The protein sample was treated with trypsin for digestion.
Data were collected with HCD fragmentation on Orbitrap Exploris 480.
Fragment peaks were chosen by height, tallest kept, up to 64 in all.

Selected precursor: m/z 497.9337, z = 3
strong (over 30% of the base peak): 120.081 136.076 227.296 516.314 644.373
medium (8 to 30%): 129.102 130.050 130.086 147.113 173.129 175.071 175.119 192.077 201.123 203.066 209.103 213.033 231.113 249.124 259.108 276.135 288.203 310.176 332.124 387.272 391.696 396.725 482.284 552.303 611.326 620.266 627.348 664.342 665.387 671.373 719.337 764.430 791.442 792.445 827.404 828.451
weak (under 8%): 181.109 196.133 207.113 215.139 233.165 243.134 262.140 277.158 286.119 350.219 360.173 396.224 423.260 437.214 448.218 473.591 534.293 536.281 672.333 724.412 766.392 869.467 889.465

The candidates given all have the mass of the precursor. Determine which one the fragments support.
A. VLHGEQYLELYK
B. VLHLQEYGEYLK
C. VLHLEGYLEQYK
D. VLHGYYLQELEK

The answer is A.

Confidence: near certain, 99%
Peak identities: y1-H2O = 129.102, y1-NH3 = 130.086, imm Y = 136.076, y1 = 147.113, y2 = 310.176, b3 = 350.219, y3 = 423.260, int(LHGE) = 437.214, y4-H2O = 534.293, b5 = 536.281, y4 = 552.303, b6 = 664.342, y5 = 665.387, b7 = 827.404, y6 = 828.451